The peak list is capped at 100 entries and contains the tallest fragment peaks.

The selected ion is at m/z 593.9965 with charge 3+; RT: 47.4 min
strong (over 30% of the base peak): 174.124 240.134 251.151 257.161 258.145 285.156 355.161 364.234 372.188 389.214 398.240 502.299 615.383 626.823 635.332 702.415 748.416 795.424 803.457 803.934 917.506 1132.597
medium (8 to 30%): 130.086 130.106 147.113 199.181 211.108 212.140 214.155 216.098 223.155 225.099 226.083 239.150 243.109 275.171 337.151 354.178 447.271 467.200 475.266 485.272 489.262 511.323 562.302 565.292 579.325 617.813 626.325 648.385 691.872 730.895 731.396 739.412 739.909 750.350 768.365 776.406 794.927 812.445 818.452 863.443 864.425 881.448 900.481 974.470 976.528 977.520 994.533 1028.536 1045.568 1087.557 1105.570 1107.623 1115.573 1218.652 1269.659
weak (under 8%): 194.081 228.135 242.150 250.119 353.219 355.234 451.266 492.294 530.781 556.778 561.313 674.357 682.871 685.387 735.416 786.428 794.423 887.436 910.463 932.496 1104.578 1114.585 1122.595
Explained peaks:
y1 +K	147.113
y2 +Q	275.171
y3 +N	389.214
y4 +I	502.299
y5 +L	615.383
y6 +S	702.415
y7 +T	803.457
y8 +N	917.506
y9 +Q	1045.568
y10 +S	1132.597
y11 +H	1269.659
y11²⁺	635.332
y12²⁺ +L	691.872
y13²⁺ +L	748.416
y14²⁺ +Q	812.445
b2 +(+57.02)-VQ	285.156
b3 +L	398.240
b4 +L	511.323
b5 +H	648.385
b6 +S	735.416
b8 +QN	977.520
b8²⁺	489.262
y1-NH3	130.086
y2-NH3	258.145
y3-NH3	372.188
y4-NH3	485.272
y6-NH3	685.387
y8-NH3	900.481
y9-NH3	1028.536
y10-H2O	1114.585
y10-NH3	1115.573
y11-H2O²⁺	626.325
y11-NH3²⁺	626.823
y12-H2O²⁺	682.871
y13-H2O²⁺	739.412
y13-NH3²⁺	739.909
y14-NH3²⁺	803.934
b9-H2O²⁺	530.781
a2	257.161
internal-QL-CO	214.155
internal-SQ	216.098
internal-LH-CO	223.155
internal-HS	225.099
internal-IN	228.135
internal-QL	242.150
internal-QN	243.109
internal-LH	251.151
internal-QLL	355.234
internal-LLH	364.234
internal-LLHS	451.266
internal-HSQN	467.200
internal-QLLH	492.294
Rank 1: (+57.02)-VQLLHSQNTSLINQK
Est. probability: 0.85
Runners-up: something unlisted - 0.15
PTMs: carbamidomethylation on the N-terminus
Formula: C76H130N24O25
Explained intensity: 68%
Bonds covered: 14 of 14
Measured neutral mass: 1778.968 Da
Residues the ladder does not order: none

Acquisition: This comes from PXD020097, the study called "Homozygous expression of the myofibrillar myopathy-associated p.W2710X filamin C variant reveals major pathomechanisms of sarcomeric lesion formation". Source organism: Mus musculus. Conditions of this sample: material: soleus muscle fiber sarcoplasm, laser-microdissected; extract: tryptic digest. Proteins were cut into peptides with trypsin. Instrument for these spectra: Q Exactive.